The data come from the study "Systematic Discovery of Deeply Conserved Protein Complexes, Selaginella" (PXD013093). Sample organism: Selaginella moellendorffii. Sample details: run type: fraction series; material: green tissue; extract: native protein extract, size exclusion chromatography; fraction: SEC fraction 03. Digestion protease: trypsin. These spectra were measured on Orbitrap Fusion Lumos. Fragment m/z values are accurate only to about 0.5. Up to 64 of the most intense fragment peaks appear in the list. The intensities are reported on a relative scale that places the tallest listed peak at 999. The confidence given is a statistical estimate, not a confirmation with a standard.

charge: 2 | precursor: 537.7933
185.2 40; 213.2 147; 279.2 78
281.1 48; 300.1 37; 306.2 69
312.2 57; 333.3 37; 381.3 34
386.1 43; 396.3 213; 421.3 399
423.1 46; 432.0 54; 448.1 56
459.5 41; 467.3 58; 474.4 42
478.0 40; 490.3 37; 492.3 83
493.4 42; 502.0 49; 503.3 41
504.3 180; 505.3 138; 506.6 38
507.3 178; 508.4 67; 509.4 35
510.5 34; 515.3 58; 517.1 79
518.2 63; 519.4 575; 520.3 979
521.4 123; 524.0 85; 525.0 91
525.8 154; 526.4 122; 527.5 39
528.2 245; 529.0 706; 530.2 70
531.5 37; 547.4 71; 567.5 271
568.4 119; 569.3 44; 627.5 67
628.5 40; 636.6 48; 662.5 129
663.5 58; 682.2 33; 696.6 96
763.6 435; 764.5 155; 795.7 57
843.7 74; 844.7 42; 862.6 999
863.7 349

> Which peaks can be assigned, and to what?
y3 (333.3) | y5 (547.4) | y6 (662.5) | y7 (763.6) | y8 (862.6) | b2 (213.2) | b3 (312.2) | b6 (627.5) | b8-H2O (795.7) | prec-H2O^2 (529.0) | y6 M+1 (663.5) | y7 M+1 (764.5) | y8 M+1 (863.7)

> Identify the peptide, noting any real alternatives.
IVVTDVDASR
Estimated confidence: firm

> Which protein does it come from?
Enoyl reductase (ER) domain-containing protein (SELMODRAFT_272108, D8T383), residues 200 to 209; number of other genes with the same peptide: 1.